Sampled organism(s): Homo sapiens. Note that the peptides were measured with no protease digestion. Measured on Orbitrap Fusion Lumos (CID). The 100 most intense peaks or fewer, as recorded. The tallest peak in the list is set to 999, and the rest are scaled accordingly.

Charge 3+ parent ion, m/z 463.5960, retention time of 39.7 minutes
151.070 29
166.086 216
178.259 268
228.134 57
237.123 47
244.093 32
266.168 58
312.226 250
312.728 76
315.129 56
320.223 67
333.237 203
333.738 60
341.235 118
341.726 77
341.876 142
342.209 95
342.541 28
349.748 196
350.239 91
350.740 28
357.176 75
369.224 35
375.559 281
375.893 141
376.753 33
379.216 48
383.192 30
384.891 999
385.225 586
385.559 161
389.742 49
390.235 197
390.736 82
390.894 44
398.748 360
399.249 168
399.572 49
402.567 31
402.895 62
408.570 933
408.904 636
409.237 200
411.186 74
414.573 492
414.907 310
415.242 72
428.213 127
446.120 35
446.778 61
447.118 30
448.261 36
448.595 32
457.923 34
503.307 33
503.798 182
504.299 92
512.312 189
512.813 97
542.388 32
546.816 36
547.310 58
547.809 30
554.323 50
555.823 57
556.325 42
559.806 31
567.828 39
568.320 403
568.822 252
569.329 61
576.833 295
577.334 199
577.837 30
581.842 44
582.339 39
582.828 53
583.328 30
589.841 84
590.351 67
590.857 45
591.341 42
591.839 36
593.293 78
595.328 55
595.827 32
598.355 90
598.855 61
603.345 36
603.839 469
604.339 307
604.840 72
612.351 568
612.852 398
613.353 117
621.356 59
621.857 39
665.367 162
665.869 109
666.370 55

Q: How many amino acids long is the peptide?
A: 11 residues in total.

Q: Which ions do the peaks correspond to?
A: 166.086: y1 +F | 237.123: y2 +A | 593.293: y5 +INE | 341.235: b5 2+ | 398.748: b6 2+ +D | 512.312: b8 2+ +IN | 576.833: b9 2+ +E | 612.351: b10 2+ +A | 389.742: b6-H2O 2+ | 390.235: b6-NH3 2+ | 446.778: b7-NH3 2+ | 503.307: b8-H2O 2+ | 503.798: b8-NH3 2+ | 567.828: b9-H2O 2+ | 568.320: b9-NH3 2+ | 603.345: b10-H2O 2+ | 603.839: b10-NH3 2+ | 457.923: precursor-NH3 3+ | 315.129: NEA internal | 357.176: INE internal | 428.213: INEA internal | 390.736: b6-NH3 2+ isotope | 399.249: b6 2+ isotope | 504.299: b8-NH3 2+ isotope | 512.813: b8 2+ isotope | 568.822: b9-NH3 2+ isotope | 569.329: b9-NH3 2+ 2nd isotope | 577.334: b9 2+ isotope | 577.837: b9 2+ 2nd isotope | 604.339: b10-NH3 2+ isotope | 604.840: b10-NH3 2+ 2nd isotope | 612.852: b10 2+ isotope | 613.353: b10 2+ 2nd isotope

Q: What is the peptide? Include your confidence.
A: RLRVRDINEAF
Posterior probability: 99%

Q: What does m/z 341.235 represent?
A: The ion at m/z 341.235 is b5 2+, corresponding to the first 5 residues (RLRVR), charge 2+.

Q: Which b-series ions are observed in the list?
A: b5, b6, b8, b9 and b10.

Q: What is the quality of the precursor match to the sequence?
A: The calculated m/z comes out at 463.5968, for an error of -1.6 ppm.

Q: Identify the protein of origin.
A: Transcription factor E2-alpha (TCF3, P15923), residues 559 to 569; it is shared, with other genes numbering 2.